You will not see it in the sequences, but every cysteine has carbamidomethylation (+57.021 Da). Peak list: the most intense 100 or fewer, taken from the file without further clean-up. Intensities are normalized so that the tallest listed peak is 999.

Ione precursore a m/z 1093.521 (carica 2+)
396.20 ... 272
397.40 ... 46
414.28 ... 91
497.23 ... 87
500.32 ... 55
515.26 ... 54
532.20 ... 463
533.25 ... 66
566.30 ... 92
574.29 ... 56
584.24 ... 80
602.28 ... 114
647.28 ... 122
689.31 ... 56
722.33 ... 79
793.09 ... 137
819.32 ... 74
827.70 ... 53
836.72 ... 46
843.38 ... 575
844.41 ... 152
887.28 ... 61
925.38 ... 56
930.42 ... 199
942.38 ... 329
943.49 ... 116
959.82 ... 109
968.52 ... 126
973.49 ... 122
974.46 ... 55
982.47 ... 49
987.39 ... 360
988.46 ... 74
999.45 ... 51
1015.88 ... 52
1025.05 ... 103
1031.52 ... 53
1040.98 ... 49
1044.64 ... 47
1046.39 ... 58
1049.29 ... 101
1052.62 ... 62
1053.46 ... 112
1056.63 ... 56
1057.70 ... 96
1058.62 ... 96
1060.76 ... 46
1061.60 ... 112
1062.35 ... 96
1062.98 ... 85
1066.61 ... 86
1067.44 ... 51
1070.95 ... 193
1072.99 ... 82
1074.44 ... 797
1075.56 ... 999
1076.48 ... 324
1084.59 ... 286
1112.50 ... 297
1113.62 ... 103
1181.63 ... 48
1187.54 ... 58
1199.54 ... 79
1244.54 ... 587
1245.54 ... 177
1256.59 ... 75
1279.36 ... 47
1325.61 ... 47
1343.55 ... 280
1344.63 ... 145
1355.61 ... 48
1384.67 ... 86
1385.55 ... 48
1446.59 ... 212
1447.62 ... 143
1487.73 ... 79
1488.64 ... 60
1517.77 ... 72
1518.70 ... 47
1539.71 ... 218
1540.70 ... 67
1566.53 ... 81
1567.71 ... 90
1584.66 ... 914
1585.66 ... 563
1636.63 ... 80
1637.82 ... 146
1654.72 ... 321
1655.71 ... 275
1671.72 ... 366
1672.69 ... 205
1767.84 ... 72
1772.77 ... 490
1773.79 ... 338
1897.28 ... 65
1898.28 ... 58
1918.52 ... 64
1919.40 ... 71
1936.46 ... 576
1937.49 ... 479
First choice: HLYTSPNEGISGSPVDLEDR
How sure: 0.99
Other candidates: none close
PTMs: none; Calculated monoisotopic mass: 2185.0287 Da; Explained intensity: 65%; Bonds covered: 15 of 19; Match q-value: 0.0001; Residues whose order the peaks leave open: N7-E8, P14-V15, E18-R20
Peaks accounted for: 396.20 b3-H2O; 414.28 b3; 497.23 b4-H2O; 532.20 y4; 533.25 y4 13C; 574.29 a5; 584.24 b5-H2O; 602.28 b5; 647.28 y5; 793.09 y15++; 843.38 y7; 844.41 y7 13C; 925.38 b8-NH3; 930.42 y8; 942.38 b8; 943.49 b8 13C; 968.52 y18++; 982.47 b9-NH3; 987.39 y9; 988.46 y9 13C; 999.45 b9; 1025.05 y19++; 1074.44 y10; 1084.59 parent-H2O++; 1112.50 b10; 1113.62 b10 13C; 1181.63 b11-H2O; 1187.54 y11; 1199.54 b11; 1244.54 y12; 1245.54 y12 13C; 1256.59 b12; 1325.61 b13-H2O; 1343.55 b13; 1344.63 b13 13C; 1355.61 y13-H2O; 1487.73 y14; 1488.64 y14 13C; 1539.71 b15; 1540.70 b15 13C; 1567.71 y15-NH3; 1584.66 y15; 1585.66 y15 13C; 1636.63 b16-H2O; 1654.72 b16; 1655.71 b16 13C; 1671.72 y16; 1672.69 y16 13C; 1767.84 b17; 1772.77 y17; 1773.79 y17 13C

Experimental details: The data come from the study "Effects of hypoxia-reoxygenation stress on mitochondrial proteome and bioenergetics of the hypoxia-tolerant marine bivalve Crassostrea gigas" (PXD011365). Species sampled: Magallana gigas. Experimental condition: material: gill mitochondria; extract: phosphoprotein-enriched mitochondrial proteins. Digested with trypsin. Fragment ions were generated by CID. Expect fragment mass errors of up to 0.5 m/z.